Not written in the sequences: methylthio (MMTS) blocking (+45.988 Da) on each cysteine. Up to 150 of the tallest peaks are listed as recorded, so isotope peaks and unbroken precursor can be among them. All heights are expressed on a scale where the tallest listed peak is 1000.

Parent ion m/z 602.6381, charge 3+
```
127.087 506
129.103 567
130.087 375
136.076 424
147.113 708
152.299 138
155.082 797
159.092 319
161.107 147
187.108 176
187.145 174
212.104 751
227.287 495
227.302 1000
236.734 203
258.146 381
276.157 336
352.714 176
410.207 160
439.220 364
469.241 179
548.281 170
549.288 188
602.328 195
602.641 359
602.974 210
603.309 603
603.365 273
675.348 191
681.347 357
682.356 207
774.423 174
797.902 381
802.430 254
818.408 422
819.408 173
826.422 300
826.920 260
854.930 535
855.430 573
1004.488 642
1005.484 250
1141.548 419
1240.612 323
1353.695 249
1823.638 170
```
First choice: PGGPGSIVHWHLEYEK - very high
Modifications: none | Calculated monoisotopic mass: 1804.8897 Da | Error: +1.6 ppm | Bond coverage: 12 of 15 | Precursor neutral mass: 1804.892 Da
Peak annotations: 127.087 -> a2 | 129.103 -> y1-H2O | 130.087 -> y1-NH3 | 136.076 -> immonium Y | 147.113 -> y1 | 155.082 -> b2 | 159.092 -> immonium W | 212.104 -> b3 | 258.146 -> y2-H2O | 276.157 -> y2 | 439.220 -> y3 | 548.281 -> b7-H2O | 602.641 -> precursor^3+ | 602.974 -> precursor^3+ isotope | 675.348 -> b13-H2O^2+ | 681.347 -> y5 | 682.356 -> y5 isotope | 797.902 -> y13^2+ | 802.430 -> b9 | 818.408 -> y6 | 819.408 -> y6 isotope | 826.422 -> y14^2+ | 826.920 -> y14^2+ isotope | 854.930 -> y15^2+ | 855.430 -> y15^2+ isotope | 1004.488 -> y7 | 1005.484 -> y7 isotope | 1141.548 -> y8 | 1240.612 -> y9 | 1353.695 -> y10

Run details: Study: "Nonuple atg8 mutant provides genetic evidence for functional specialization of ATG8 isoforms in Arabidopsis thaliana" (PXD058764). Source organism: Arabidopsis thaliana. Sample details: strain: Col-0; material: seedlings, 7-day-old; extract: streptavidin pull-down of biotinylated proteins, on-bead trypsin digest. Digestion protease: trypsin. Spectra from Orbitrap Exploris 480, fragmentation method HCD.